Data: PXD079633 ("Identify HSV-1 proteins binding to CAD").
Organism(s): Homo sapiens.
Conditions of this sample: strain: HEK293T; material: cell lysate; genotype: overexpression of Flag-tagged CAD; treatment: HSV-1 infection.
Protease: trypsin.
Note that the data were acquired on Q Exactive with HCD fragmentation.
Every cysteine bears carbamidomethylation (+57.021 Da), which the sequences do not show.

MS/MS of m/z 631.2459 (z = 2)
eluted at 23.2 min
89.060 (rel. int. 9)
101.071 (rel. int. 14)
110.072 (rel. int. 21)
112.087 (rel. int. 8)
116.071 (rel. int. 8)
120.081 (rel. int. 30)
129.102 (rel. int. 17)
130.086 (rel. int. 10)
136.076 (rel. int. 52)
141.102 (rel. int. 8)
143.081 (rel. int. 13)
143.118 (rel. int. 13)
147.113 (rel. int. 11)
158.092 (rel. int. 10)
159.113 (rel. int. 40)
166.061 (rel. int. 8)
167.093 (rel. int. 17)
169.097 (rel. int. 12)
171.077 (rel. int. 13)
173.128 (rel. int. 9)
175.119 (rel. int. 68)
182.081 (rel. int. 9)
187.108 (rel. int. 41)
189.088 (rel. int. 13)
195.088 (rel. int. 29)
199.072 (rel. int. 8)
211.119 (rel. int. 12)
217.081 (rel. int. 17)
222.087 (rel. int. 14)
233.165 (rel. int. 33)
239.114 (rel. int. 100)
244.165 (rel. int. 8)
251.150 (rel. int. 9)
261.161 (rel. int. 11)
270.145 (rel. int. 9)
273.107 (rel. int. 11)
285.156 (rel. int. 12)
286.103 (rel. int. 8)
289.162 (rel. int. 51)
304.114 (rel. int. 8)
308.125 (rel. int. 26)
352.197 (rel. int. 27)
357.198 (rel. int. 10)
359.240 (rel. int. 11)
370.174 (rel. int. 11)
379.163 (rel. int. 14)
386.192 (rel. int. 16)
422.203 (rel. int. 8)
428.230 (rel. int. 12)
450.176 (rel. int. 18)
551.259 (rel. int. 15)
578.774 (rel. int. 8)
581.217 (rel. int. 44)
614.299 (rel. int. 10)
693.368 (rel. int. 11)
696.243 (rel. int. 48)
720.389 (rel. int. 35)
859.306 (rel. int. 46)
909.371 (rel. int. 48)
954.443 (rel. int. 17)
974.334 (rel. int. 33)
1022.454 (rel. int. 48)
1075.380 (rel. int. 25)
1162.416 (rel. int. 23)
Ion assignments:
y1: 175.12
immonium Y: 136.08
y5: 696.24
y6: 859.31
y4: 581.22
b2: 187.11
a2: 159.11
y7: 974.33
y8: 1075.38
y9: 1162.42
y3: 450.18
b2-H2O: 169.10
y1-NH3: 158.09
b3-H2O: 270.15
internal STD-H2O: 286.10
internal STD: 304.11
immonium R-NH3: 112.09
Sequences that fit: {"VSTDYDMCDR": 0.99}
Modified residues: only the fixed ones; Chemical formula: C49H76N14O21S2; Cleavages seen: 8 of 9; Organism: Homo sapiens